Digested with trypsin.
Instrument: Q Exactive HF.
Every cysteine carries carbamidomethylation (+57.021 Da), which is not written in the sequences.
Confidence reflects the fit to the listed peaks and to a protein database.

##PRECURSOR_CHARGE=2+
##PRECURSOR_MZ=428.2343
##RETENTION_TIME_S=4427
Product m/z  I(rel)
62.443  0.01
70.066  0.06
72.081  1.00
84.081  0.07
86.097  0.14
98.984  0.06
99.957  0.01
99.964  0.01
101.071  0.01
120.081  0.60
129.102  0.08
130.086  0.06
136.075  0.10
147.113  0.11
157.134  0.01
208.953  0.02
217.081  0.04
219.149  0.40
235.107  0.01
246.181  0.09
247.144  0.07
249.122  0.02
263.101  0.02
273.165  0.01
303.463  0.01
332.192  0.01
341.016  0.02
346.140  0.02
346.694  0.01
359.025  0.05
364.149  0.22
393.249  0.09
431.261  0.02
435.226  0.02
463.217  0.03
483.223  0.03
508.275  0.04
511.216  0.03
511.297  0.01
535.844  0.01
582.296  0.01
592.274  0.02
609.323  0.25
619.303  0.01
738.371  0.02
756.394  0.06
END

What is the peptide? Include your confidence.
VFTDFVK
Conf.: secure

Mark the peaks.
immonium V: 72.081
immonium F: 120.081
a2: 219.149
y5: 609.323
internal FTD: 364.149
y1: 147.113
y2: 246.181
y3: 393.249
y1-18: 129.102
immonium K-17: 84.081
b2: 247.144
y1-17: 130.086
y6: 756.394
internal TD: 217.081
y4: 508.275
b4: 463.217
internal FTDF: 511.216
internal DF: 263.101
internal FTD-18: 346.140
b5-18: 592.274
internal FT: 249.122
a4: 435.226
internal DF-28: 235.107

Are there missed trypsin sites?
None present.

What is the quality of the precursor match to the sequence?
From the calculated m/z, 428.2342, an error of +0.3 ppm follows.